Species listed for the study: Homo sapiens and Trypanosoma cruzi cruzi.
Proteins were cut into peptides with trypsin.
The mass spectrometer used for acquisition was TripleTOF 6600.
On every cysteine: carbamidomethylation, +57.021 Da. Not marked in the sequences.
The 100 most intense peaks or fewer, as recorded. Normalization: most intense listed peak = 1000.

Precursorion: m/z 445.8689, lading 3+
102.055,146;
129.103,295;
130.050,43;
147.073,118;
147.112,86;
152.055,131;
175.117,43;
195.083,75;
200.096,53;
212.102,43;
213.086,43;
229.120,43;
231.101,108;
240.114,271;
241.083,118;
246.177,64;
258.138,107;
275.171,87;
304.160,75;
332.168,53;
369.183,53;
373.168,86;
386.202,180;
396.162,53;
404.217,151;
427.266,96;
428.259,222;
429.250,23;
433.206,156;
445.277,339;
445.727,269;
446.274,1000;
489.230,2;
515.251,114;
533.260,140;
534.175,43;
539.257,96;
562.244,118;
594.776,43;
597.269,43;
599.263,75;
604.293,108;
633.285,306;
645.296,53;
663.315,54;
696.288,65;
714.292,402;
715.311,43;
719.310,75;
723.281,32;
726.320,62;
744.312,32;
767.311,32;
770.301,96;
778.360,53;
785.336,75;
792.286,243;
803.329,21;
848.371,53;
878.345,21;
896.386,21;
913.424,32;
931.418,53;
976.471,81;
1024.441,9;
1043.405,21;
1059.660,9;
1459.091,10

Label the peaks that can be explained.
y2 +KQ (275.171), y3 +E (404.217), y4 +E (533.260), y5 +A (604.293), y6 +D (719.310), y7 +E (848.371), y8 +K (976.471), y9(2+) +T (539.257), b7 (803.329), y1-17 (130.050), y3-18 (386.202), y4-18 (515.251), y10-18(2+) (594.776), b2-18 (241.083), b5-18 (599.263), b6-18 (714.292), b7-18 (785.336), b9-18 (1043.405), a1 (102.055), a2 (231.101)

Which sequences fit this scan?
EETKEDAEEKQ
Conf.: confident, 99%

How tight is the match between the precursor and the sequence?
That is an error of +0.8 ppm, since the calculated m/z is 445.8685.

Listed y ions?
y2, y3, y4, y5, y6, y7, y8 and y9.